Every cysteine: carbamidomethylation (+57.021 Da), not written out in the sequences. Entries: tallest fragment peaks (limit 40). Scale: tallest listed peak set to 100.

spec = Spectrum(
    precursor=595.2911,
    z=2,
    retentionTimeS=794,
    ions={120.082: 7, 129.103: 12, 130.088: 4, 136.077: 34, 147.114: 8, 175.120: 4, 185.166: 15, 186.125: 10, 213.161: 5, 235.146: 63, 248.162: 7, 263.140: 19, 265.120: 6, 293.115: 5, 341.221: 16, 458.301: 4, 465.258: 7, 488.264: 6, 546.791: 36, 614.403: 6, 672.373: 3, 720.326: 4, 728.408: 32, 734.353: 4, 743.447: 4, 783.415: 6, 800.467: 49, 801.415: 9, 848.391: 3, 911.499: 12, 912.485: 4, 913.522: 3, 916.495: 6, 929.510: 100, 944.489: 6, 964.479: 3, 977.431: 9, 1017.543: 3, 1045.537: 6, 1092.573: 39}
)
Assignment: IVEQDTM(+31.99)PPK
Estimated confidence: tentative
Measured neutral mass: 1188.568 Da
Matched peaks:
341.221	y3
185.166	a2
129.103	y1-H2O
977.431	y8
147.114	y1
213.161	b2
130.088	y1-NH3
720.326	y6
848.391	y7

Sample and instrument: The sample material stems from Homo sapiens. Conditions of this sample: strain: LNCaP; material: cells; health: prostate cancer; genotype: overexpression of Flag-VDAC1; treatment: anti-Flag pull-down of VDAC1; extract: anti-Flag immunoprecipitate, gel bands. Proteins were subjected to digestion with trypsin. Spectra from Q Exactive HF, fragmentation method HCD.